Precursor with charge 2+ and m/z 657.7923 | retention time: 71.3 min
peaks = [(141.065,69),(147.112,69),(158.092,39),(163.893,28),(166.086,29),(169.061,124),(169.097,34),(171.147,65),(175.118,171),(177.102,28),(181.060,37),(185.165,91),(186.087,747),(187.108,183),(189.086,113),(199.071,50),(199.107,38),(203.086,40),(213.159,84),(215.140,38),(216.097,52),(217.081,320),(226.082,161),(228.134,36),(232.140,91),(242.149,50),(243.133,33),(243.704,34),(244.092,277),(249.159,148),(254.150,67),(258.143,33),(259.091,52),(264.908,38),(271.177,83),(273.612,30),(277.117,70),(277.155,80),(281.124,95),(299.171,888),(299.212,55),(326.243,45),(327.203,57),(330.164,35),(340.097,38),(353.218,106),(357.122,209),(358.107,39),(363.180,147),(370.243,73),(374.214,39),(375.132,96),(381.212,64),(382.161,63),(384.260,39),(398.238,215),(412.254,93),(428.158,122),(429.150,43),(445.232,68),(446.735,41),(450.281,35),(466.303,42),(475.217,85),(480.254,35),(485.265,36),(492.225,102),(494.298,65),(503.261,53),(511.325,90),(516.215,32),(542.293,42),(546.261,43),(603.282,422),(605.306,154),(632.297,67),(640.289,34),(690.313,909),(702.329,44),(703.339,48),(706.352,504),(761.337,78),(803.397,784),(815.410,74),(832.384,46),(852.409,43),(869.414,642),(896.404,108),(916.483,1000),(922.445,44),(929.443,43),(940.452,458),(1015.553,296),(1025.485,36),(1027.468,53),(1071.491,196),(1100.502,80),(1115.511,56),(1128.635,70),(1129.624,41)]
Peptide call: ENMAYTIEGMR
How sure: confident
Other contenders: nothing close
Calculated mass: 1313.5744 Da
Error: -3.3 ppm
Intensity explained: 25%
Backbone bonds with an ion: 8 of 10
Protein's organism: Cricetulus griseus
Order not shown by the fragments: E1-N2, G9-M10
Explained peaks: y1-NH3 158.092, y1 175.118, a2 216.097, b2-H2O 226.082, b2 244.092, b3-H2O 357.122, b3-NH3 358.107, y3 363.180, b3 375.132, b4-H2O 428.158, y4 492.225, y5 605.306, y6 706.352, y7 869.414, y8-H2O 922.445, y8 940.452, y9 1071.491
Apparently also in the isolation window: ANLVLLSGANEGR (2+), giving b2 186.087, y2 232.140, b3 299.171, b4 398.238, b5 511.325, y5 546.261, y6 603.282, y7 690.313, y8 803.397, y9 916.483, y10 1015.553, y11 1128.635

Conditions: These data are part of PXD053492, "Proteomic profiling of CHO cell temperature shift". Sample from Cricetulus griseus. The sample: strain: CHO-K1 (monoclonal antibody producing); material: cells; medium: SFM-II; treatment: temperature shift to 31 °C. Proteolysis: trypsin. Mass spectrometer: Orbitrap Eclipse. Fragmentation method: HCD.